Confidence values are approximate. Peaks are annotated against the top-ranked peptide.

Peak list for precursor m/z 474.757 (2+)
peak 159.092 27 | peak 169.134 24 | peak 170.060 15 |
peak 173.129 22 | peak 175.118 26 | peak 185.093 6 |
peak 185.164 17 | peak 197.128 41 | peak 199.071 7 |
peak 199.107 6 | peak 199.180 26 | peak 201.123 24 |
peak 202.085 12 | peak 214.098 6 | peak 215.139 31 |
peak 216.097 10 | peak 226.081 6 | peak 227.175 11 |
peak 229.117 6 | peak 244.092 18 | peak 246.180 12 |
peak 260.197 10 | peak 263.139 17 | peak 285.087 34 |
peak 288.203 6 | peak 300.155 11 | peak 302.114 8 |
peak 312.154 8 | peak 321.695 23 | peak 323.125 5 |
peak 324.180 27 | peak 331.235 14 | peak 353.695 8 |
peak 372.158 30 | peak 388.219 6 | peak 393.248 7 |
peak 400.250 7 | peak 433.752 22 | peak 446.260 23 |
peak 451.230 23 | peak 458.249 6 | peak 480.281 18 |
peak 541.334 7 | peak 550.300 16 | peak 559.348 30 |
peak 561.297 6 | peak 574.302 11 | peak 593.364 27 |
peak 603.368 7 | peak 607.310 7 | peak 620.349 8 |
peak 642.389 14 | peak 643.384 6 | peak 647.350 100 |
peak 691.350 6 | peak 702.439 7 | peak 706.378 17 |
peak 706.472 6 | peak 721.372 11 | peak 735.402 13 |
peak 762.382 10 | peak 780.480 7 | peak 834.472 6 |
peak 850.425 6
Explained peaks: a2 (215.139) | b3-H2O (372.158) | y5 (559.348) | y6-CH4SO^2 (321.695) | y4 (446.260) | y6 (706.378) | y3 (331.235) | y2 (260.197) | y6^2 (353.695) | y5-H2O (541.334)
Possible identities: {"EIM[+15.9949]LDALK": "99%"}
Elemental formula: C41H73N9O14S
Monoisotopic mass: 947.4998 Da
Intensity explained: 19%
Cleavages seen: 5 of 7
Neutral mass: 947.499 Da
Order taken from the database: E1-I2, L7-K8

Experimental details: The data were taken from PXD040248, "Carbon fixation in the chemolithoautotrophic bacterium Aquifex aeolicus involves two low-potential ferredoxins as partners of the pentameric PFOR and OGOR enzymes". Sample source (organism): Aquifex aeolicus. Sample details: strain: VF5; material: cells; medium: SME mineral medium with thiosulfate under H2/CO2; time: late exponential phase; extract: total protein extract (5% SDS), S-Trap digestion. The digest was prepared with trypsin. The instrument was Q Exactive, and the fragmentation method was HCD.